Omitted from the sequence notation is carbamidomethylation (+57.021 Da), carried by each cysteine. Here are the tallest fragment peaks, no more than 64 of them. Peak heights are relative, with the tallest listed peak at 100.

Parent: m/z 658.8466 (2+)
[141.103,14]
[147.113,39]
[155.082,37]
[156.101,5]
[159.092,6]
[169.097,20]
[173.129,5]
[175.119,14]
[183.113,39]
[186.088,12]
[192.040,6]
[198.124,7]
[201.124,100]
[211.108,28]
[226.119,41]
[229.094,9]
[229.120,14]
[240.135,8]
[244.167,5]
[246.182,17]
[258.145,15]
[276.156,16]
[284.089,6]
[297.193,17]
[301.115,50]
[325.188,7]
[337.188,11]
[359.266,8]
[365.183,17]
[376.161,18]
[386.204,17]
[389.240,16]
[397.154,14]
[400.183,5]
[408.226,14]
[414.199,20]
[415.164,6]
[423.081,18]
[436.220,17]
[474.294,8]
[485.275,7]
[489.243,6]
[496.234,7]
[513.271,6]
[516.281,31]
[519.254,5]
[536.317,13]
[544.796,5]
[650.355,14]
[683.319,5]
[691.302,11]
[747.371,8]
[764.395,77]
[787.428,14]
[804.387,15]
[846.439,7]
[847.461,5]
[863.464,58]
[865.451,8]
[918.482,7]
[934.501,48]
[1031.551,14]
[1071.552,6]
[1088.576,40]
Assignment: EVGPAVNNFLEK
Assignment confidence: 0.99
Not ruled out: none
PTMs: none
Precursor mass error: +1.1 ppm
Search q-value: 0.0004
Source protein: Uncharacterized protein (101738880, A0A8R2R959)
Location: 179-190
Observed mass: 1315.679 Da
Ion assignments:
[141.103,14] (PA-CO internal)
[147.113,39] (y1)
[155.082,37] (GP internal)
[156.101,5] (?)
[159.092,6] (?)
[169.097,20] (PA internal)
[173.129,5] (?)
[175.119,14] (?)
[183.113,39] (?)
[186.088,12] (?)
[192.040,6] (?)
[198.124,7] (?)
[201.124,100] (a2)
[211.108,28] (b2-H2O)
[226.119,41] (GPA internal)
[229.094,9] (NN internal)
[229.120,14] (b2)
[240.135,8] (?)
[244.167,5] (?)
[246.182,17] (?)
[258.145,15] (a3)
[276.156,16] (y2)
[284.089,6] (?)
[297.193,17] (?)
[301.115,50] (?)
[325.188,7] (VGPA internal)
[337.188,11] (?)
[359.266,8] (?)
[365.183,17] (b4-H2O)
[376.161,18] (NNF internal)
[386.204,17] (?)
[389.240,16] (y3)
[397.154,14] (?)
[400.183,5] (?)
[408.226,14] (?)
[414.199,20] (?)
[415.164,6] (?)
[423.081,18] (?)
[436.220,17] (b5-H2O)
[474.294,8] (?)
[485.275,7] (?)
[489.243,6] (NNFL internal)
[496.234,7] (?)
[513.271,6] (?)
[516.281,31] (y9++)
[519.254,5] (?)
[536.317,13] (?)
[544.796,5] (y10++)
[650.355,14] (y5)
[683.319,5] (?)
[691.302,11] (?)
[747.371,8] (y6-NH3)
[764.395,77] (y6)
[787.428,14] (?)
[804.387,15] (?)
[846.439,7] (y7-NH3)
[847.461,5] (?)
[863.464,58] (y7)
[865.451,8] (?)
[918.482,7] (?)
[934.501,48] (y8)
[1031.551,14] (y9)
[1071.552,6] (y10-NH3)
[1088.576,40] (y10)

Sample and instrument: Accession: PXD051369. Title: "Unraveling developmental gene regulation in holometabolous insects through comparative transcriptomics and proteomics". Species sampled: Bombyx mori. Sample conditions: material: whole animal; time: egg, freshly laid (white); stage: egg. The protease here was trypsin. Acquisition: HCD on Orbitrap Exploris 480.